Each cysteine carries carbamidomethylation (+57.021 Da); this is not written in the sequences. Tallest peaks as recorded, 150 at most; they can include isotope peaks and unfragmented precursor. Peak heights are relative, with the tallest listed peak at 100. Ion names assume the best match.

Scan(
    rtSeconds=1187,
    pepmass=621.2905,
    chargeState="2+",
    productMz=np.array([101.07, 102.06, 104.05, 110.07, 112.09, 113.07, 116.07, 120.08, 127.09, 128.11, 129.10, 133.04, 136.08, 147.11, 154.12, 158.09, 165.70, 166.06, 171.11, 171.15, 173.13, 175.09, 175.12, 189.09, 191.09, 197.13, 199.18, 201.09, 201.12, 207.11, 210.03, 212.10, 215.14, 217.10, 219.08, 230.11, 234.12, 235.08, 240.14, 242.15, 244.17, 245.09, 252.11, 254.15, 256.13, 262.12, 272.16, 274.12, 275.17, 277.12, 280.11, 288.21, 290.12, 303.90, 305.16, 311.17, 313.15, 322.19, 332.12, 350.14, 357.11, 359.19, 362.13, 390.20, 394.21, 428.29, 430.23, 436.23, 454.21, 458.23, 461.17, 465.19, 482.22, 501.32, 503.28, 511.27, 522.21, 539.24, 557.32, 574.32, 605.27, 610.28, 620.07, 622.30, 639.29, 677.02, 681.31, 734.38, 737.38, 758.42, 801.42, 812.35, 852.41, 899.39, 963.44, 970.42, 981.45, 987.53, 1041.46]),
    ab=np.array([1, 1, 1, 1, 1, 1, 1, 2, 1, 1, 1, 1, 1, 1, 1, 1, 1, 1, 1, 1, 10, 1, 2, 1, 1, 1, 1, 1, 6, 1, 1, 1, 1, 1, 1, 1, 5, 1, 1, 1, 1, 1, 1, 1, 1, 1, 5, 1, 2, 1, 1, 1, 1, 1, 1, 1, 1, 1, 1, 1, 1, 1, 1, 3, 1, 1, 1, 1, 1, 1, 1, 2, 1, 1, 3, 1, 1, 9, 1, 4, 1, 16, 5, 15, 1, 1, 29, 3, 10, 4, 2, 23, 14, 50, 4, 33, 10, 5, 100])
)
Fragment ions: [(175.12, "y1"), (322.19, "y2"), (482.22, "y3"), (539.24, "y4"), (610.28, "y5"), (681.31, "y6"), (812.35, "y7"), (899.39, "y8"), (970.42, "y9"), (1041.46, "y10"), (201.12, "b2"), (272.16, "b3"), (430.23, "b5"), (158.09, "y1-NH3"), (305.16, "y2-NH3"), (465.19, "y3-NH3"), (522.21, "y4-NH3"), (254.15, "b3-H2O"), (173.13, "a2"), (244.17, "a3"), (171.11, "int VA"), (191.09, "int SM-CO"), (212.10, "int AAS-H2O"), (219.08, "int SM"), (230.11, "int AAS"), (242.15, "int VAA"), (274.12, "int MAA"), (290.12, "int ASM"), (104.05, "immonium M"), (112.09, "immonium R-NH3"), (120.08, "immonium F"), (133.04, "immonium C(cam)")]
Proposed peptides:
- TVAASMAAGCFR 99%
Mods: only the fixed ones
Chemical formula: C51H84N16O16S2
Theoretical neutral mass: 1240.5693 Da
Mass error: -2.3 ppm
Source protein: Mitochondrial carrier protein (PPAR00522_LOCUS7748, A0A7S0UTU9)
Residues: 201-212
Observed mass: 1240.566 Da

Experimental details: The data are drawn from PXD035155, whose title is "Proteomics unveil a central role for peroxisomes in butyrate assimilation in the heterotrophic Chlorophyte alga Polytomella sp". The sample was obtained from Polytomella sp. SAG 198.80. Conditions of this sample: strain: SAG 198.80; material: cells; medium: HBP medium with butyrate (1 gC/L); time: exponential growth phase. Proteolysis was carried out with trypsin. Measurements were performed with Q Exactive HF as the instrument.